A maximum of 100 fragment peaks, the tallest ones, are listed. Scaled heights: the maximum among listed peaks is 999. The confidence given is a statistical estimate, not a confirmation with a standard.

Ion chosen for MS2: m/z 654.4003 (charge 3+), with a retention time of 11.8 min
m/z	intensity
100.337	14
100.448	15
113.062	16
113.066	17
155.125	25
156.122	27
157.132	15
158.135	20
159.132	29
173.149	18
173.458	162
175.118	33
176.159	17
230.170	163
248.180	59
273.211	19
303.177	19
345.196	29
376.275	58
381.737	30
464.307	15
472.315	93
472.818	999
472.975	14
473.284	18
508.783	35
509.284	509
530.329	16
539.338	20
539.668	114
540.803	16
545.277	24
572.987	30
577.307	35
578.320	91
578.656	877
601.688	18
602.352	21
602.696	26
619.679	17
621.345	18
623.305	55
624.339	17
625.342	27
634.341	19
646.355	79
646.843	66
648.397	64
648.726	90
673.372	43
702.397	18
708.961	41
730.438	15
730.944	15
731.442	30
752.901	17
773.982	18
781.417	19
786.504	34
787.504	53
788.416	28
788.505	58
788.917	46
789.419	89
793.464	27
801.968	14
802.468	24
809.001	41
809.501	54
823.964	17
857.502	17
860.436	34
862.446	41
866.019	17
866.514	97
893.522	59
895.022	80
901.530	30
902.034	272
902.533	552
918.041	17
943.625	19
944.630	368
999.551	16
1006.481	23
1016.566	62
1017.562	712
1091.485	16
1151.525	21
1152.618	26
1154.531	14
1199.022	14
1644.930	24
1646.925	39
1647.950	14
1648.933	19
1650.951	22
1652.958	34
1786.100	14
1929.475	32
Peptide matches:
- [+229.1629]-DAEK[+229.1629]DPNK[+229.1629]K[+229.1629] | 0.98
Elemental formula: C75[13C]16H153N17[15N]4O25; Mass error: +1.3 ppm; Explained intensity: 52%; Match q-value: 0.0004; Taxon: Homo sapiens; Measured neutral mass: 1960.179 Da; Residues whose order the peaks leave open: A2-E3, P6-K8
Peak annotations:
230.170 tag ion
345.196 b1
376.275 y1
464.307 y4-17^2
472.818 y4^2
472.975 y6^3
509.284 b5^2
530.329 y5^2
539.668 y8^3
545.277 b3
648.397 prec-18^3
648.726 prec-17^3
673.372 int AEK[+229.1629]D
708.961 y6^2
793.464 b8^2
809.001 y8^2
809.501 y8^2 13C
902.533 b4
944.630 y4
999.551 b5-18
1017.562 b5

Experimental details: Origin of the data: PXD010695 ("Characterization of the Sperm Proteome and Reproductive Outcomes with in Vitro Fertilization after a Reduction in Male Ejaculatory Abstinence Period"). Organism: Homo sapiens. Sample conditions: material: sperm from semen; clinical group: normal. Enzyme used for proteolysis: trypsin. Fragmentation by HCD; spectra measured on Orbitrap Fusion.